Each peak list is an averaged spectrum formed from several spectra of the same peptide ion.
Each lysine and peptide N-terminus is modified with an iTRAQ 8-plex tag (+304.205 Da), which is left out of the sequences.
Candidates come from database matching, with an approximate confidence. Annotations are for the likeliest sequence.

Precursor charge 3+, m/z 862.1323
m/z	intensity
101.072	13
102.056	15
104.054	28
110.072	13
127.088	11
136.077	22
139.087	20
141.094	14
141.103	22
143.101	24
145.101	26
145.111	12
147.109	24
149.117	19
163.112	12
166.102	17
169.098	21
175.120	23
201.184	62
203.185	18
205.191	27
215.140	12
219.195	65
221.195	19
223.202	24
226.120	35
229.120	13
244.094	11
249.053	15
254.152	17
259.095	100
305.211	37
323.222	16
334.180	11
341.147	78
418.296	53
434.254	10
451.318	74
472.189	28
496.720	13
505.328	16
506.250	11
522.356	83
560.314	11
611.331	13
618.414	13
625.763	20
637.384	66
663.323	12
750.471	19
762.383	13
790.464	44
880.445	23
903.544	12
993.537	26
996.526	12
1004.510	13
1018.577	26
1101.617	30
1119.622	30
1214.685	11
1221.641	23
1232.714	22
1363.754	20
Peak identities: Q immonium = 101.072 | M immonium = 104.054 | tag ion = 305.211 | internal-PQD = 341.147 | b(1) = 418.296 | y(1) = 451.318 | internal-MPQD = 472.189 | b(2) = 505.328 | y(2) = 522.356 | y(8)++ = 611.331 | b(3) = 618.414 | y(3) = 637.384 | y(4) = 750.471 | b(5) = 790.464 | b(6) = 903.544 | y(6) = 996.526 | b(7) = 1018.577 | b(8)-H2O = 1101.617 | b(8) = 1119.622 | b(9)-H2O = 1214.685 | y(8) = 1221.641 | b(9) = 1232.714 | b(10) = 1363.754
What it could be:
  LSLGDLDTLMPQDMIN[Deamidated]AK - 0.99
Formula: C98[13C]14H190N26[15N]2O36S2
Explained intensity: 46%
Protein's organism: Escherichia coli

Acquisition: Sample from Escherichia coli. Fragmented using HCD.